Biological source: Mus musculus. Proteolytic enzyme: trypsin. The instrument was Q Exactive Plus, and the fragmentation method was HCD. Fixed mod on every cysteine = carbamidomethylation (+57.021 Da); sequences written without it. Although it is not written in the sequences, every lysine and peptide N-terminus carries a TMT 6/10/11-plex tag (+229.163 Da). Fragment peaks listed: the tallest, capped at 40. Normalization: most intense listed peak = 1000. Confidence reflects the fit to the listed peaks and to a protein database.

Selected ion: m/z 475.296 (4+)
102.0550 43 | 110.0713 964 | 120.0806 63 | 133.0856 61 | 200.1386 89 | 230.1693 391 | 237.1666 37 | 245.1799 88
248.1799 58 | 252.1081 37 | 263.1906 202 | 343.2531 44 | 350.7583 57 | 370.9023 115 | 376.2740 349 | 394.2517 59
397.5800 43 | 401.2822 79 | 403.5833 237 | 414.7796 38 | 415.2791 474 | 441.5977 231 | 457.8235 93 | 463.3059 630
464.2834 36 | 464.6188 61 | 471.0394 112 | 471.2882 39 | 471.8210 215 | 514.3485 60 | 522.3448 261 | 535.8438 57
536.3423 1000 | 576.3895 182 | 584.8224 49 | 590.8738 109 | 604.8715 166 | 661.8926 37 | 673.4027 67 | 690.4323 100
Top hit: LKEIEHNLSK - confident
Share of listed intensity explained: 76% | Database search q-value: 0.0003 | Source protein: DNA repair protein RAD50 (Rad50, P70388) | Residues: 255-264 | Species: Mus musculus | Measured neutral mass: 1897.155 Da | Order not fixed by the main ion series: none
Explained peaks:
376.27,y1
463.31,y2
576.39,y3
690.43,y4
343.25,b1
350.76,b2++
415.28,b3++
471.82,b4++
536.34,b5++
604.87,b6++
403.58,b6+++
661.89,b7++
441.60,b7+++
673.40,y4-NH3
471.04,precursor-NH3++++
252.11,int. HN
102.06,E immonium
110.07,H immonium
230.17,cleaved tag
471.29,precursor-NH3++++ iso1